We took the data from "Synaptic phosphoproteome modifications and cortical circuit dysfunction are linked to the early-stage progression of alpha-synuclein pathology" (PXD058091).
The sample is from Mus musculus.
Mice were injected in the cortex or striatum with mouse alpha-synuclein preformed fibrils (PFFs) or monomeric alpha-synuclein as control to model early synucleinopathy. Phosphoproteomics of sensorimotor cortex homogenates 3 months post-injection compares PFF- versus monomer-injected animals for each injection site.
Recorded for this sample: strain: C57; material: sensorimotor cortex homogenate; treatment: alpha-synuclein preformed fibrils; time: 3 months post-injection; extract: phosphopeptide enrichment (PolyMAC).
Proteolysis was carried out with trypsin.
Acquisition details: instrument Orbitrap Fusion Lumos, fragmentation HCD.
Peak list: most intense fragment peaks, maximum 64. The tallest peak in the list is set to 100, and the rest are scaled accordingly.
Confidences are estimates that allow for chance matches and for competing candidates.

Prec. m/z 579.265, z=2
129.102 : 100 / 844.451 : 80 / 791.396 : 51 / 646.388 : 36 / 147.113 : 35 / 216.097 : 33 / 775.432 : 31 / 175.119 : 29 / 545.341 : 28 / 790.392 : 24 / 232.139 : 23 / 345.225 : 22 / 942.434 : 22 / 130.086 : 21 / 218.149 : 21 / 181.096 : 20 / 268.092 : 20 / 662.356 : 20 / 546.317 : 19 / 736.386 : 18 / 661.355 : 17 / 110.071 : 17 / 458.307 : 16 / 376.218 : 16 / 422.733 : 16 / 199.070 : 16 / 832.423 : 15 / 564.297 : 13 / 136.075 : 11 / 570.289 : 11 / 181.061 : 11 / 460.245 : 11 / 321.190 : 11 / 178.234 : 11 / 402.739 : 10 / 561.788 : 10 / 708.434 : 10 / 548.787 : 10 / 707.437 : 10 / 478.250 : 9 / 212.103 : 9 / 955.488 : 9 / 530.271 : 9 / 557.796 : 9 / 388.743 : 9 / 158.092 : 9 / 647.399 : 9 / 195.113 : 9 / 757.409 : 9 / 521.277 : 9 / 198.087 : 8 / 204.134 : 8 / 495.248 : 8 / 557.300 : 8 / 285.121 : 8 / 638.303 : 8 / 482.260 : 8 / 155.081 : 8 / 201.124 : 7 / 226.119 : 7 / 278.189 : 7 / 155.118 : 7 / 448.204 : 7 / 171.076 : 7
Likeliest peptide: SQS(ph)ETSLLGR, very strong, 99%
Mods: phosphorylation on S3
Theoretical neutral mass: 1156.5125 Da
Matched intensity: 35%
Cleavages seen: 8 of 9
Protein match: Dapper homolog 3 (Dact3, Q0PHV7)
Residues: 407-416
Taxon: Mus musculus
Measured neutral mass: 1156.515 Da
Residues whose order the peaks leave open: S1-Q2
Fragment assignments: 158.09 is y1-NH3, 175.12 is y1, 198.09 is b2-H2O, 199.07 is b2-NH3, 216.10 is b2, 232.14 is y2, 285.12 is b3-H3PO4, 345.23 is y3, 422.73 is y8-H3PO4++, 458.31 is y4, 530.27 is parent-H3PO4++, 545.34 is y5, 646.39 is y6, 775.43 is y7, 844.45 is y8-H3PO4, 942.43 is y8